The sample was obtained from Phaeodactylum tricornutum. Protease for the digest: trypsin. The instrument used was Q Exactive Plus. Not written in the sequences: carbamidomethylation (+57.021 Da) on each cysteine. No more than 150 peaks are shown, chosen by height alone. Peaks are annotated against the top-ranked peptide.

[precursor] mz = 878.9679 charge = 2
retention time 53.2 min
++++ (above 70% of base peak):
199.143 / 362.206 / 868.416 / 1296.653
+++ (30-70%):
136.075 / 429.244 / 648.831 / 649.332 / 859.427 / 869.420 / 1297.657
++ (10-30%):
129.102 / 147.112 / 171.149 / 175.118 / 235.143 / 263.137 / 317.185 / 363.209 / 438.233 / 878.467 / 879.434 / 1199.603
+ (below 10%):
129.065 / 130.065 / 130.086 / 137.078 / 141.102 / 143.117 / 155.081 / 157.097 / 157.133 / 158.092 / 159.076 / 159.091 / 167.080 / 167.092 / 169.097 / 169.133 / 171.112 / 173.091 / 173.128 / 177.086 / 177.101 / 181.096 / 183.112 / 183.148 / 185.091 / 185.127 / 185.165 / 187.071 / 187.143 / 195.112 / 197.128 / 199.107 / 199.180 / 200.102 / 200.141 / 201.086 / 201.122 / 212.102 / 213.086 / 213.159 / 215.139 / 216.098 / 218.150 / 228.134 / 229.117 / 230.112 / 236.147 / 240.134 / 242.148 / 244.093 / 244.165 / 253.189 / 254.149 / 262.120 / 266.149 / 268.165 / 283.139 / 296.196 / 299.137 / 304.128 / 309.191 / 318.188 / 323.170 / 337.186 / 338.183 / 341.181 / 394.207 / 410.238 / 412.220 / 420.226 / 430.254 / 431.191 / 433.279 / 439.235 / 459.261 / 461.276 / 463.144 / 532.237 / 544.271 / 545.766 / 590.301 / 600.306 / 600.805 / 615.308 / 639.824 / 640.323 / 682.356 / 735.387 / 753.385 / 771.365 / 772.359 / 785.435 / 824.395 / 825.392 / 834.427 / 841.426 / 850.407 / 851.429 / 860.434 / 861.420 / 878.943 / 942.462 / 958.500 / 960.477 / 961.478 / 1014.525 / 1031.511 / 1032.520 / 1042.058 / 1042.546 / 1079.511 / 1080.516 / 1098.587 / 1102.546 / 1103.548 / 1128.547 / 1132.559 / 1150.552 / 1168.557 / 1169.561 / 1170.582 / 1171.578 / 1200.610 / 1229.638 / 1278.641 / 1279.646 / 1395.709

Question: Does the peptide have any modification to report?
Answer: No, none.

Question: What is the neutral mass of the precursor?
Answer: Applying (m/z − 1.00728) × 2 yields 1755.921 Da.

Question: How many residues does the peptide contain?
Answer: Residue count: 17.

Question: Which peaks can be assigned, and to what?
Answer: 147.112 y1+ +K; 218.150 y2+ +A; 429.244 y4+ +PN; 544.271 y5+ +D; 615.308 y6+ +A; 859.427 y8+ +PF; 960.477 y9+ +T; 1031.511 y10+ +A; 1102.546 y11+ +A; 1199.603 y12+ +P; 600.306 y12++; 1296.653 y13+ +P; 648.831 y13++; 1395.709 y14+ +V; 199.143 b2+ +VV; 362.206 b3+ +Y; 461.276 b4+ +V; 129.102 y1-H2O+; 130.086 y1-NH3+; 201.122 y2-NH3+; 412.220 y4-NH3+; 942.462 y9-H2O+; 1278.641 y13-H2O+; 639.824 y13-H2O++; 171.149 a2+; 433.279 a4+; 141.102 int. PA-CO; 155.081 int. AT-H2O; 159.076 int. AD-CO; 169.097 int. PA; 169.133 int. VP-CO; 171.112 int. TP-CO; 173.091 int. AT; 181.096 int. TP-H2O; 185.091 int. DP-CO; 187.071 int. AD; 195.112 int. PP; 197.128 int. VP; 199.107 int. TP; 212.102 int. PN; 213.086 int. DP; 235.143 int. VY-CO; 240.134 int. PAA; 263.137 int. VY; 266.149 int. PPA; 283.139 int. PNA; 337.186 int. PPAA; 341.181 int. PAAT; 431.191 int. PFAD; 438.233 int. PPAAT; 459.261 int. VYVP; 136.075 imm(Y); 137.078 imm(Y) iso1; 236.147 int. VY-CO iso1; 363.209 b3+ iso1; 439.235 int. PPAAT iso1; 600.805 y12++ iso1; 640.323 y13-H2O++ iso1; 649.332 y13++ iso1; 860.434 y8+ iso1; 961.478 y9+ iso1; 1032.520 y10+ iso1; 1103.548 y11+ iso1; 1200.610 y12+ iso1; 1279.646 y13-H2O+ iso1; 1297.657 y13+ iso1

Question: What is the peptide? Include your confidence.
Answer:
#1 VVYVPPAATPFADPNAK (99%)

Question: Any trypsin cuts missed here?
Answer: Missed sites: 0.